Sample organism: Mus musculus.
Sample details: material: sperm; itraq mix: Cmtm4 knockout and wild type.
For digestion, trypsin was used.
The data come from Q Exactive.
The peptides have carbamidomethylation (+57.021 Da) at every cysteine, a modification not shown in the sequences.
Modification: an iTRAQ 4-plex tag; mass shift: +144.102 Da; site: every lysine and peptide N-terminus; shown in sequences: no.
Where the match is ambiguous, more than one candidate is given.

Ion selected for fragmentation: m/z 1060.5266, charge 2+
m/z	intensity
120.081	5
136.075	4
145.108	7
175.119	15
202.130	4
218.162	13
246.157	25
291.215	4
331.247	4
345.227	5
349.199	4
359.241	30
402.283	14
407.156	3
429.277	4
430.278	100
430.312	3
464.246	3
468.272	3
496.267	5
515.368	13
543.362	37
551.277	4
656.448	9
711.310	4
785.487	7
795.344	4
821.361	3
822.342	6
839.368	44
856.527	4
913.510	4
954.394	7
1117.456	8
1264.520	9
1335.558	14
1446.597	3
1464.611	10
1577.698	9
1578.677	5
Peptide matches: {"TLALLEAFYDQCSSTTR": "99%"}
Modified residues: only the fixed ones
Molecular formula: C89[13C]3H146N23[15N]O31S
Calculated mass: 2119.0378 Da
Error: +0.4 ppm
Explained intensity: 90%
Backbone bonds with an ion: 14 of 16
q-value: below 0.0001
Protein match: EF-hand calcium-binding domain-containing protein 5 (Efcab5, A0JP43)
Residues: 181-197
Taxon: Mus musculus
Observed mass: 2119.039 Da
Stretches of unproven order: S14-T16
Marked peaks: 430.278 b3 | 839.368 y7 | 543.362 b4 | 359.241 b2 | 246.157 b1 | 175.119 y1 | 402.283 a3 | 1335.558 y11 | 218.162 a1 | 515.368 a4 | 1464.611 y12 | 1577.698 y13 | 1264.520 y10 | 656.448 b5 | 1117.456 y9 | 954.394 y8 | 145.108 cleaved tag | 785.487 b6 | 822.342 y7-NH3 | 120.081 imm(F) | 856.527 b7 | 331.247 a2 | 551.277 y5 | 136.075 imm(Y) | 711.310 y6 | 1446.597 y12-H2O | 464.246 y4 | 407.156 int YDQ | 821.361 y7-H2O